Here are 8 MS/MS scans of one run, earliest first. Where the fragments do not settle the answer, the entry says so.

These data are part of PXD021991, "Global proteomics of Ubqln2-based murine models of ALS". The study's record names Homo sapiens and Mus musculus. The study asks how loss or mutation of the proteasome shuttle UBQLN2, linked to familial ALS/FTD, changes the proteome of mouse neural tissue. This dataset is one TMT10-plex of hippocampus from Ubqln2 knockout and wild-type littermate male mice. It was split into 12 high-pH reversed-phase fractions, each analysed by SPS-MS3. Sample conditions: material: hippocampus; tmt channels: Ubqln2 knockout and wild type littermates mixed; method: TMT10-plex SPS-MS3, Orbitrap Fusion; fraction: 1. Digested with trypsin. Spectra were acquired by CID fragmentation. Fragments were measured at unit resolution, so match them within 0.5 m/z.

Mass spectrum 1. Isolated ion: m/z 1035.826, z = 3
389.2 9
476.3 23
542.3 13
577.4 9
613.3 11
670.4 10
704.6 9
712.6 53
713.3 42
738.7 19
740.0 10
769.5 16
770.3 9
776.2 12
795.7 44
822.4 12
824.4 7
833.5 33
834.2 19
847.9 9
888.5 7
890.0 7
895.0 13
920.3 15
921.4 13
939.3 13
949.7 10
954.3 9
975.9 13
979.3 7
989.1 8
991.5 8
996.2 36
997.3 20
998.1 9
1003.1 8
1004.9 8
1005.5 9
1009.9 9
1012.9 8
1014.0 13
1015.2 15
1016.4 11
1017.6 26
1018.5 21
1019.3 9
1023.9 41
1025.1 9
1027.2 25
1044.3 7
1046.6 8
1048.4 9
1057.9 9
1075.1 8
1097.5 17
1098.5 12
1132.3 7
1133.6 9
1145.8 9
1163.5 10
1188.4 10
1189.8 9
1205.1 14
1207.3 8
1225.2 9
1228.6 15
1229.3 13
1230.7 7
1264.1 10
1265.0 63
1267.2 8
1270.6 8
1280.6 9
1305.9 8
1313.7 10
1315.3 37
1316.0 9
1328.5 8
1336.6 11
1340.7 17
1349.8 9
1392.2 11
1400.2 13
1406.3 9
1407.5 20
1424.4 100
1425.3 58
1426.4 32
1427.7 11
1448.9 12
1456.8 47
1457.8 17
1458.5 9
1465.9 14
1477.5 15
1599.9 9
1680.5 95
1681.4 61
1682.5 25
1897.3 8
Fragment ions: 1424.4: y13; 1680.5: b13; 1265.0: b21²⁺; 1681.4: b13 isotope; 1425.3: y13 isotope; 712.6: y13²⁺; 1456.8: b25-H2O²⁺; 1315.3: b22²⁺; 996.2: y9; 833.5: b6; 476.3: y4; 1407.5: b11; 997.3: y9 isotope; 1097.5: y10; 769.5: y14²⁺; 1228.6: y11; 920.3: b7; 542.3: b3; 1400.2: b24-H2O²⁺; 822.4: y7; 613.3: b4; 1163.5: b9; 1048.4: b8; 389.2: y3; 979.3: y9-NH3
Candidates, best first: {"(+229.16)-AIQAGYSQDDEC(+57.02)IPVMTSSNMTSTIR picked at isotope +1": "99%"}

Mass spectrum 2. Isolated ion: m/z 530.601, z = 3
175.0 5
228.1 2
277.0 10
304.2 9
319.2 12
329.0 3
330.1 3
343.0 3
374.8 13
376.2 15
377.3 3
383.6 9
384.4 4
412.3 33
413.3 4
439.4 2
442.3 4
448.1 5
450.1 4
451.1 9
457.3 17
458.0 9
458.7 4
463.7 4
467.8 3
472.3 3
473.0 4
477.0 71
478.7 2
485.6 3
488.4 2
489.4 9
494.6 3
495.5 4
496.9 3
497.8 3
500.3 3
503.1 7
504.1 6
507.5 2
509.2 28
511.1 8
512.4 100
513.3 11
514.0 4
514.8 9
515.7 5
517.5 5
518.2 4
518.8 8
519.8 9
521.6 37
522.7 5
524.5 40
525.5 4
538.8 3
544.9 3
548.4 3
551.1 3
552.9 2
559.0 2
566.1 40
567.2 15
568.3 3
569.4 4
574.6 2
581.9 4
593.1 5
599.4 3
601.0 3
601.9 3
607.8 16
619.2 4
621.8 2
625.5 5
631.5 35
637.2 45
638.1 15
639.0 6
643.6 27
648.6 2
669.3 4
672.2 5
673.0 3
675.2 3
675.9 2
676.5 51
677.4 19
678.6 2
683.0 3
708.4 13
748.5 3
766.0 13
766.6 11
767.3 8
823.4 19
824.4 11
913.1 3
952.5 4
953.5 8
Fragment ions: 512.4: b7²⁺; 477.0: b6²⁺; 676.5: b4; 637.2: y5; 566.1: y4; 524.5: prec-H2O³⁺; 412.3: b5²⁺; 643.6: b9²⁺; 823.4: b5; 677.4: b4 isotope; 457.3: y7²⁺; 567.2: y4 isotope; 638.1: y5 isotope; 374.8: y6-H2O²⁺; 319.2: y5²⁺; 824.4: b5 isotope; 304.2: y2; 383.6: y6²⁺; 451.1: y3; 175.0: y1; 952.5: b6; 442.3: b2
Candidates, best first: {"(+229.16)-VLSFFEADM(+15.99)ER picked at isotope +1": "99%"}

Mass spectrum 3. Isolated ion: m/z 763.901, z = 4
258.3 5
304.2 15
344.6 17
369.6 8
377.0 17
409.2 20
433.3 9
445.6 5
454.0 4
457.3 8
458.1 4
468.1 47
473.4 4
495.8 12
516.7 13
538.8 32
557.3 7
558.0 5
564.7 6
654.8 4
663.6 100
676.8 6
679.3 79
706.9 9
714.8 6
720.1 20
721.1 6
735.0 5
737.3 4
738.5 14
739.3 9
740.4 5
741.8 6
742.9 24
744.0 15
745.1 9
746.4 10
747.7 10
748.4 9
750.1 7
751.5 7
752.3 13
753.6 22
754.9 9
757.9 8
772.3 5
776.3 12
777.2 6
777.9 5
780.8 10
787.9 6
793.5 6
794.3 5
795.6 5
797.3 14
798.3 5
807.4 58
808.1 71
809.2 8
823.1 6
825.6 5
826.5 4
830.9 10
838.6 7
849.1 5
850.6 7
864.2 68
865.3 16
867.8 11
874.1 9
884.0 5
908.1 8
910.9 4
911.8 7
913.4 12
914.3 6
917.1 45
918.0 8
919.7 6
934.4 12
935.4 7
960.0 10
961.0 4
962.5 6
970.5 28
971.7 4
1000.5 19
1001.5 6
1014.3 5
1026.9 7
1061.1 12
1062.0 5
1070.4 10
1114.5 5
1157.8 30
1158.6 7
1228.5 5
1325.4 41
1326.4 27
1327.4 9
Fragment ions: 663.6: y11²⁺ or y5; 679.3: b11²⁺; 864.2: b14²⁺; 807.4: b13²⁺; 468.1: b7²⁺; 917.1: b23³⁺; 1325.4: y11; 1326.4: y11 isotope; 742.9: b12²⁺; 720.1: y12²⁺; 1000.5: y8; 304.2: y2; 797.3: b20³⁺; 516.7: b8²⁺; 913.4: y7; 776.3: y6; 934.4: b7; 1061.1: b18-H2O²⁺; 1070.4: b18²⁺; 960.0: b24³⁺; 433.3: y3; 874.1: b22³⁺; 706.9: y18³⁺; 457.3: y7²⁺; 935.4: b7 isotope; 962.5: y16²⁺; 914.3: y7 isotope; 777.2: y6 isotope; 1001.5: y8 isotope; 1228.5: y10
Candidates, best first: {"(+229.16)-GPRPPTVPPPMQELPDLSHLTEEER picked at isotope +1": "95%"}

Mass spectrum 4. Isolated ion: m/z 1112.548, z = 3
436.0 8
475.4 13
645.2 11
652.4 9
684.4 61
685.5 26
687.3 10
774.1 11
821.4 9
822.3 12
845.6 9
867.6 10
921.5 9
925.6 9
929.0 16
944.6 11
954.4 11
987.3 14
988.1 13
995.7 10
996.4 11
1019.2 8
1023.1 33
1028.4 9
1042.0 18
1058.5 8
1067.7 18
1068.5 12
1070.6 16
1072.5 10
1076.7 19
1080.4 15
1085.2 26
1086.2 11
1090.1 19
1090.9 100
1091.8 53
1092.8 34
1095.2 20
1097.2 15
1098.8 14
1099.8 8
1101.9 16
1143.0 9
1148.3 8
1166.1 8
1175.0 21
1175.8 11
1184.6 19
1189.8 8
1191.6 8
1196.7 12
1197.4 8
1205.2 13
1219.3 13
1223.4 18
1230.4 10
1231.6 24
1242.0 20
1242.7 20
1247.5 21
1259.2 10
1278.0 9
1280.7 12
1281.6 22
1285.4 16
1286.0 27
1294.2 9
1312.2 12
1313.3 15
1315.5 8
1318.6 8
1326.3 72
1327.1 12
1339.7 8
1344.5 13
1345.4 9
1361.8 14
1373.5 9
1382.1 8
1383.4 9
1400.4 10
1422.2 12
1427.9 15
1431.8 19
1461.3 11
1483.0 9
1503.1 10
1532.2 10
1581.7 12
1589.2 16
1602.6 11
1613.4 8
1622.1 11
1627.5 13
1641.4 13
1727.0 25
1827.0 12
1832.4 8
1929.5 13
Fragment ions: 1326.3: b23²⁺; 684.4: y6; 685.5: y6 isotope; 1085.2: b19-H2O²⁺; 996.4: y18²⁺; 645.2: b4; 1532.2: b27²⁺; 821.4: y7; 1315.5: a11
Candidates, best first: {"(+229.16)-GMNLLGGDENLGPEVGM(+15.99)QETLLHPGEEPR picked at isotope +1": "60%"}

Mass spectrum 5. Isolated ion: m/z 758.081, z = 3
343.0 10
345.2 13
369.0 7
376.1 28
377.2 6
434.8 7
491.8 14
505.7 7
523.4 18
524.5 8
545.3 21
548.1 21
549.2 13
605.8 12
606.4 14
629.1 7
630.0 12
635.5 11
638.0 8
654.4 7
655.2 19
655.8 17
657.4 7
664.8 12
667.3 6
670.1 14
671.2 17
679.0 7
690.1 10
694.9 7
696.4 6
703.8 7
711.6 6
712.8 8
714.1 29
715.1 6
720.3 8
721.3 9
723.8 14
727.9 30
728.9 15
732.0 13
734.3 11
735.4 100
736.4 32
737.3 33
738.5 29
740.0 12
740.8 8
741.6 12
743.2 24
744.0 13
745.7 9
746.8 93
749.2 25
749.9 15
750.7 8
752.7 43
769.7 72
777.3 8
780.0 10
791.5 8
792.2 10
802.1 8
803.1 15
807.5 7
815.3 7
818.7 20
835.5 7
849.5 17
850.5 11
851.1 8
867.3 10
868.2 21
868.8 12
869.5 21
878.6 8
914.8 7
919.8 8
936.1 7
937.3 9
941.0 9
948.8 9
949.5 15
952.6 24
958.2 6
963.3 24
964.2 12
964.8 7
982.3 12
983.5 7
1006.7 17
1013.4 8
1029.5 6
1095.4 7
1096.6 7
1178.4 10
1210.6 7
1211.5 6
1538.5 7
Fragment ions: 735.4: y4; 769.7: b12²⁺; 737.3: b5-H2O; 736.4: y4 isotope; 376.1: y1; 963.3: y6; 548.1: b8²⁺; 545.3: b3; 655.2: b10²⁺; 523.4: y2; 849.5: y5; 949.5: b15²⁺; 345.2: b1; 605.8: b9²⁺; 964.2: y6 isotope; 982.3: b7; 712.8: b11²⁺; 524.5: y2 isotope; 983.5: b7 isotope; 1095.4: b8; 1210.6: b9; 377.2: y1 isotope; 1211.5: b9 isotope
Candidates, best first: {"(+229.16)-N(+0.98)AEPLINLDVNNPDFK(+229.16)": "95%"}

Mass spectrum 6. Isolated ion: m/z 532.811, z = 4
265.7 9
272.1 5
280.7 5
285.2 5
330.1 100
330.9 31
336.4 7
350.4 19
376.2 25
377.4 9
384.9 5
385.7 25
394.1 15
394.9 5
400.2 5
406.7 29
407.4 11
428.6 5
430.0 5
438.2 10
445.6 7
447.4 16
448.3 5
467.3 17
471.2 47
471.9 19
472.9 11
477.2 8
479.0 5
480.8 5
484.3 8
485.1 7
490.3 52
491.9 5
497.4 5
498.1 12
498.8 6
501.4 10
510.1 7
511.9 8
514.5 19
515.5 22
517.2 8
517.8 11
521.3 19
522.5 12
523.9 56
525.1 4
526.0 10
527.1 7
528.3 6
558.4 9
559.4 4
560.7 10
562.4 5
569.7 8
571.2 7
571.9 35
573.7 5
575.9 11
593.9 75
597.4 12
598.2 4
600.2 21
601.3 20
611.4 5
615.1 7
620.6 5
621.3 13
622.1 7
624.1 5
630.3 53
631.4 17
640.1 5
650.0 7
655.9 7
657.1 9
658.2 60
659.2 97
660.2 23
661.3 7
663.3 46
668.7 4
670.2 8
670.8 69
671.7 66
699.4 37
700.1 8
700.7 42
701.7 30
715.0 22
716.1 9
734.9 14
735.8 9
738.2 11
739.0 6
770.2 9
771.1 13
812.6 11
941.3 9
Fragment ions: 330.1: y3²⁺; 659.2: y3; 593.9: y8²⁺; 670.8: b11²⁺; 658.2: y9²⁺; 471.2: b7²⁺; 699.4: b5; 376.2: y1; 660.2: y3 isotope; 715.0: y10²⁺; 600.2: b4; 734.9: b12²⁺; 621.3: b10²⁺; 812.6: b6; 501.4: b3
Candidates, best first: {"(+229.16)-ALSVVLEQDGVQPWK(+229.16) picked at isotope +1": "99%"}

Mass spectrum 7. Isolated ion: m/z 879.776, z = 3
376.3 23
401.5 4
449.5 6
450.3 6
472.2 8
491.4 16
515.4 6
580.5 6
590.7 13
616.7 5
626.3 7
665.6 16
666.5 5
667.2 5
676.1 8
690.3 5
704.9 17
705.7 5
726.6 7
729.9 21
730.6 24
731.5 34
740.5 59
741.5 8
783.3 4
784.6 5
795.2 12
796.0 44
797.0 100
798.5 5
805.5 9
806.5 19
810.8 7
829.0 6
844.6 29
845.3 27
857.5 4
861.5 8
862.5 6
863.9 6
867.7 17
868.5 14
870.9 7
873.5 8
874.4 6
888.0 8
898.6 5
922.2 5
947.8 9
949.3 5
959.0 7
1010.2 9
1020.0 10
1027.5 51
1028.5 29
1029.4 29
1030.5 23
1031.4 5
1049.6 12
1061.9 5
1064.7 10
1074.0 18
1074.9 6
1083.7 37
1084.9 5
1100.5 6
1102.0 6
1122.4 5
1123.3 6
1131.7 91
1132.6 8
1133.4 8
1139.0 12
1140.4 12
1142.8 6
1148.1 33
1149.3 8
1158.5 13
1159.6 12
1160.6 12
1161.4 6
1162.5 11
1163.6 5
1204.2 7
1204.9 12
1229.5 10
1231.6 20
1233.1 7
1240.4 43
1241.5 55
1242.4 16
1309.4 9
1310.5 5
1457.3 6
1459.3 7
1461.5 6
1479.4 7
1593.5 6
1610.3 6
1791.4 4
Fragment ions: 797.0: b14-H2O²⁺; 1131.7: b19²⁺; 740.5: b13²⁺; 1027.5: y6; 796.0: y11-H2O²⁺; 1083.7: y18²⁺; 731.5: b13-H2O²⁺; 1148.1: y19²⁺; 1029.4: b9; 1028.5: y6 isotope; 376.3: y1; 1030.5: b9 isotope; 1074.0: b18²⁺; 704.9: y9²⁺; 491.4: y2; 1158.5: y7; 1159.6: y7 isotope; 1139.0: y19-H2O²⁺; 947.8: y14²⁺; 1309.4: y8; 472.2: b2; 861.5: y12²⁺; 1100.5: b10; 1310.5: y8 isotope; 898.6: b8-H2O; 783.3: y4
Candidates, best first: {"(+229.16)-LEGAGSATIAEVEMPFYEDK(+229.16) + a sodium ion in place of a proton (+21.982 Da) (site open)": "90%"}

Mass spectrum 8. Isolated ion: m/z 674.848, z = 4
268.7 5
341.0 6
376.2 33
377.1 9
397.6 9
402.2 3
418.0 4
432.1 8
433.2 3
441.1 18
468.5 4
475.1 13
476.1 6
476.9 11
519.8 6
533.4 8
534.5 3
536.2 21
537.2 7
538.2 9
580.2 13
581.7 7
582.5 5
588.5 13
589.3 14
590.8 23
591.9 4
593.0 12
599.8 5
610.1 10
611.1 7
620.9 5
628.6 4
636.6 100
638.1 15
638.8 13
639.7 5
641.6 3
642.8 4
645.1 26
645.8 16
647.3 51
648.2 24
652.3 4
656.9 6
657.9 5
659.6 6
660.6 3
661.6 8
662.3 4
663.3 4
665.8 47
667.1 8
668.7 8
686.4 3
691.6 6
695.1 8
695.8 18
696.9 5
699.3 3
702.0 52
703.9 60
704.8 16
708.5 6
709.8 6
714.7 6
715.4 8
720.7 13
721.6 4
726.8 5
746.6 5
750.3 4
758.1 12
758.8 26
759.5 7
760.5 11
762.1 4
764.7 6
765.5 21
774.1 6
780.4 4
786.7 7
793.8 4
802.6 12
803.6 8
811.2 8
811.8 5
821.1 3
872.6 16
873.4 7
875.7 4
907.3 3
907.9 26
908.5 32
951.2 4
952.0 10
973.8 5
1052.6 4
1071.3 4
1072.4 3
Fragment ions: 703.9: y11²⁺; 702.0: b10²⁺; 647.3: y10²⁺; 376.2: y1; 907.9: b14²⁺; 758.8: b11²⁺; 590.8: y9²⁺; 536.2: y2; 872.6: b13²⁺; 589.3: a3; 476.9: y7²⁺; 760.5: y12²⁺; 952.0: b15²⁺; 377.1: y1 isotope; 533.4: y8²⁺; 537.2: y2 isotope
Candidates, best first: {"(+229.16)-C(+57.02)VQEAEETLLIDIASNSGC(+57.02)K(+229.16) picked at isotope +1": "99%"}